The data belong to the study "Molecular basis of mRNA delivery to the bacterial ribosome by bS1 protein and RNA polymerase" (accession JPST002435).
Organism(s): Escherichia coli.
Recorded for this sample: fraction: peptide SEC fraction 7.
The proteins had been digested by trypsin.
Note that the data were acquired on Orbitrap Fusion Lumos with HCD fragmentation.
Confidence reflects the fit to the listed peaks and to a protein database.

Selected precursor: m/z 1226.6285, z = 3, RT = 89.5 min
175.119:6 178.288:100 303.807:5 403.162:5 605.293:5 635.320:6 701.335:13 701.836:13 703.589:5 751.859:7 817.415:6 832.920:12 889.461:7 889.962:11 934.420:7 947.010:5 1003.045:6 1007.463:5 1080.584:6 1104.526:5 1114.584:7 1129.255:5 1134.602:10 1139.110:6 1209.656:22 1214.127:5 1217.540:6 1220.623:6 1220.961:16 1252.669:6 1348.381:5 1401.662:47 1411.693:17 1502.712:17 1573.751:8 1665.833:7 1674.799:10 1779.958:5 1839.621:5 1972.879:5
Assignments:
mz,ion
175.119,y(1) +R
934.420,y(8)
1401.662,y(12)
701.335,y(12)++
1502.712,y(13) +T
751.859,y(13)++
1573.751,y(14) +A
1674.799,y(15) +T
1129.255,y(31)+++
605.293,b(5)
1411.693,b(12)
832.920,b(15)++ +PGV
889.461,b(16)++ +L
1139.110,b(21)++
403.162,b(3)-H2O
1220.623,precursor-H2O+++
1220.961,precursor-NH3+++
701.836,y(12)++ 13C
889.962,b(16)++ 13C
Interpretation: EYQAIEQLAEHVPGVLLLTATPEQLGMESHFAR (confidence 90%)
Modifications: none | Calculated monoisotopic mass: 3676.8559 Da | Precursor error: +2.1 ppm | Bonds covered: 11 of 32 | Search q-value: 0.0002